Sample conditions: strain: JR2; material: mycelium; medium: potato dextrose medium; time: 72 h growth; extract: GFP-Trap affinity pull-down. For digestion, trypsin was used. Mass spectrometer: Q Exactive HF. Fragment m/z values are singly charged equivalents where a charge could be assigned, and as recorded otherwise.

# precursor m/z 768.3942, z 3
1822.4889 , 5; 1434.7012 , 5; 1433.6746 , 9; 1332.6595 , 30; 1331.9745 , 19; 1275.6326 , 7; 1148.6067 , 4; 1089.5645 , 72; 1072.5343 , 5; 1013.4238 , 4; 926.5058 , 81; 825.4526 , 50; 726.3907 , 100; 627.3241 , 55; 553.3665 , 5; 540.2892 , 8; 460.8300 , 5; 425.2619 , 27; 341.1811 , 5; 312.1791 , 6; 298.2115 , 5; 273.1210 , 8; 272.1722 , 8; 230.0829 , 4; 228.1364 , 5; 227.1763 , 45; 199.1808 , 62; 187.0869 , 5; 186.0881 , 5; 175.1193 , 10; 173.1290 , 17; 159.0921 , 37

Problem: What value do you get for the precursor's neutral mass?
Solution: Applying (m/z − 1.00728) × 3 yields 2302.161 Da.

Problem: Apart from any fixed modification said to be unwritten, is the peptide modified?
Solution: No, nothing to report.

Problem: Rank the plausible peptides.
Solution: LLANSLEETGWYTVVSDIHR
Assignment confidence: 99%
Other candidates: nothing close

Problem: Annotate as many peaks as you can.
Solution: W immonium at 159.0921 | y_1 at 175.1193 | int AN at 186.0881 | a_2 at 199.1808 | b_2 at 227.1763 | int ANS at 273.1210 | b_3 at 298.2115 | y_2 at 312.1791 | y_3 at 425.2619 | y_4 at 540.2892 | y_5 at 627.3241 | y_6 at 726.3907 | y_7 at 825.4526 | y_8 at 926.5058 | y_9-NH3 at 1072.5343 | y_9 at 1089.5645 | y_10 at 1275.6326 | y_11 at 1332.6595